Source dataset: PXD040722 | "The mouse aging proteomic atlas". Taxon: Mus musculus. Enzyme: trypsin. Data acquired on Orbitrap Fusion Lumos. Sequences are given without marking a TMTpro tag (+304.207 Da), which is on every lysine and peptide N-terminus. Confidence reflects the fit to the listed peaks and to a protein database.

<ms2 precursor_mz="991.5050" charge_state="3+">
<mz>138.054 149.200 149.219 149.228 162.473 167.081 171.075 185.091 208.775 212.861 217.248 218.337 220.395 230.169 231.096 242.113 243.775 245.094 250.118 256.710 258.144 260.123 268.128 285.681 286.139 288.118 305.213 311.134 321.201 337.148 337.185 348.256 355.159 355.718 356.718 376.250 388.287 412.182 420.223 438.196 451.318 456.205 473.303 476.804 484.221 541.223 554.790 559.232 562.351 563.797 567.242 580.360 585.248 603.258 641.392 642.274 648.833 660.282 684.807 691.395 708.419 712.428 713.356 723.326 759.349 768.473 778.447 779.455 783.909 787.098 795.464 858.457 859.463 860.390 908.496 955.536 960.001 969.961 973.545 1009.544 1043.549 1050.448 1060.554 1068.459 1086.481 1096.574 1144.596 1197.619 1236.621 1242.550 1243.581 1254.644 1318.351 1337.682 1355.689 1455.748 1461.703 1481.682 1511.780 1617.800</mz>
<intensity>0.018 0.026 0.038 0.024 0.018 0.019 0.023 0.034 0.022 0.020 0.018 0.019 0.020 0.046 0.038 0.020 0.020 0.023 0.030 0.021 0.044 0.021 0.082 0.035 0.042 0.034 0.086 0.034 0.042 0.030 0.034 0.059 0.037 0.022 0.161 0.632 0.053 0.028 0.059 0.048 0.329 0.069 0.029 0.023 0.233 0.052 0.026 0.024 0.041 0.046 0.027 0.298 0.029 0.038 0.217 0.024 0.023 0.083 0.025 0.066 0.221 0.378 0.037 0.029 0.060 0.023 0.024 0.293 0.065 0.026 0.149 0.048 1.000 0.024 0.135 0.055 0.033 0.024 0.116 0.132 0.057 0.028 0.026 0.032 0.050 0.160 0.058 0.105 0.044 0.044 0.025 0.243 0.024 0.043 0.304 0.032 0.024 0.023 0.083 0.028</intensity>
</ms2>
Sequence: APPAAM(+15.99)PSTSTEGVTGTSTEAQEK - 0.99
Modifications: oxidation on M6
Calculated monoisotopic mass: 2971.4941 Da
Explained intensity: 72%
Backbone bonds with an ion: 18 of 23
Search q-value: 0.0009
Protein match: Microtubule-associated protein (Map4, A0A0G2JFH2)
Observed mass: 2971.493 Da
Stretches of unproven order: P3-A4, P7-S8, S10-E12, G13-V14
Peak annotations: 451.318 [y1] | 580.360 [y2] | 708.419 [y3] | 779.455 [y4] | 908.496 [y5] | 1009.544 [y6] | 1096.574 [y7] | 1197.619 [y8] | 1254.644 [y9] | 1355.689 [y10] | 1511.780 [y12] | 376.250 [b1] | 473.303 [b2] | 641.392 [b4] | 712.428 [b5] | 859.463 [b6] | 1043.549 [b8] | 1144.596 [b9] | 1461.703 [b12] | 1617.800 [b14] | 562.351 [y2-H2O] | 691.395 [y3-NH3] | 1337.682 [y10-H2O] | 795.464 [b6-CH4SO] | 348.256 [a1] | 167.081 [PS-H2O internal] | 185.091 [PS internal] | 231.096 [TE internal] | 242.113 [TGT-H2O internal] | 245.094 [M(+15.99)P internal] | 258.144 [GVT internal] | 260.123 [TGT internal] | 268.128 [PST-H2O internal] | 286.139 [PST internal] | 288.118 [TEG internal] | 337.185 [PPAA internal] | 484.221 [PPAAM(+15.99) internal] | 603.258 [PSTSTE internal] | 305.213 [intact tag]